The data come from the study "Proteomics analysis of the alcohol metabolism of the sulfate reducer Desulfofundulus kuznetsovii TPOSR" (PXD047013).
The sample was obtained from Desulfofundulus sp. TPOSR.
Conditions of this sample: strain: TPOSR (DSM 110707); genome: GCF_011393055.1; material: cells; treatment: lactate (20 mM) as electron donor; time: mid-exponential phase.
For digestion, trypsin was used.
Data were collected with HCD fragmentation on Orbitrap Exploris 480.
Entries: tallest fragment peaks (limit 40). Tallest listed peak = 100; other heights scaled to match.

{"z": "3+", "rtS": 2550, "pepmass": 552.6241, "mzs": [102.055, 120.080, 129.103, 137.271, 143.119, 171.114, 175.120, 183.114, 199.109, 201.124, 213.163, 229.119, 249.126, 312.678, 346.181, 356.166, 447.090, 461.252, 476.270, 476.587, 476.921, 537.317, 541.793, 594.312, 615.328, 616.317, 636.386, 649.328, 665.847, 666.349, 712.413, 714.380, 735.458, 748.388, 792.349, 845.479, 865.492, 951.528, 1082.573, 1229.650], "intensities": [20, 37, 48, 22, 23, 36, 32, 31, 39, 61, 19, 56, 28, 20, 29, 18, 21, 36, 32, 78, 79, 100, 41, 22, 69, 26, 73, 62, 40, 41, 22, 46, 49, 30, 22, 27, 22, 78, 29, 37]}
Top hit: LDPTFMSEVVSKFR
P(correct): 99%
Calculated monoisotopic mass: 1654.8389 Da
Mass error: +7.0 ppm
Explained intensity: 72%
Bond coverage: 10 of 13
Source protein: Fe-S oxidoreductase (SAMN02745219_02671, A0A1M6JQL7)
Observed mass: 1654.850 Da
Stretches of unproven order: L1-D2, S11-F13
Annotated peaks: y4 = 537.32, y12+++ iso1 = 476.92, y12+++ = 476.59, y8 = 951.53, y5 = 636.39, y10++ = 615.33, a2 = 201.12, b2 = 229.12, y6 = 735.46, y12++ = 714.38, y9++ = 541.79, y11++ iso1 = 666.35, y11++ = 665.85, internal-PT = 199.11, Imm-F = 120.08, y10 = 1229.65, internal-PT-CO = 171.11, y8++ = 476.27, y1 = 175.12, y9 = 1082.57, internal-PTF = 346.18, internal-TF = 249.13, b7 = 792.35, Imm-E = 102.06